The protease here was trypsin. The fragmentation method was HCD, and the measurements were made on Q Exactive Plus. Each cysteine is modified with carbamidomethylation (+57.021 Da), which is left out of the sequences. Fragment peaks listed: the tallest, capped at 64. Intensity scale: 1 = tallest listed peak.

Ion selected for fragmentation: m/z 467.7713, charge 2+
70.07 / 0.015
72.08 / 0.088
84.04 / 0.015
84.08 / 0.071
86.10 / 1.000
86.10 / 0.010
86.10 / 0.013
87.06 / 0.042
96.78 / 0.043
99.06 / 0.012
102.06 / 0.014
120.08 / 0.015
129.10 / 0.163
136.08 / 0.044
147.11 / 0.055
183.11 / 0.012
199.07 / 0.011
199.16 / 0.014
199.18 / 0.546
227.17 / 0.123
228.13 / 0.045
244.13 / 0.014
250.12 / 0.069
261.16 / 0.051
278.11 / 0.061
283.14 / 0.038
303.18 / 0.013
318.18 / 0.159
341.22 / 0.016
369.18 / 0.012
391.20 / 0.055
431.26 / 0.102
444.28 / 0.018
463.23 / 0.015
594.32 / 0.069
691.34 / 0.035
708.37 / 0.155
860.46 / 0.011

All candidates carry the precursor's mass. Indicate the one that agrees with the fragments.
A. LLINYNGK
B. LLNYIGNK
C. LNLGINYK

Choice B, LLNYIGNK.

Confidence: 0.99
Interpreted peaks:
y1: 147.11
y2: 261.16
y3: 318.18
y4: 431.26
y5: 594.32
y6: 708.37
b2: 227.17
b3: 341.22
y1-18: 129.10
y2-17: 244.13
y6-17: 691.34
a2: 199.18
internal LN: 228.13
internal NY-28: 250.12
internal NY: 278.11
internal LNY: 391.20
imm(K-17): 84.08
imm(L/I): 86.10
imm(N): 87.06
imm(Y): 136.08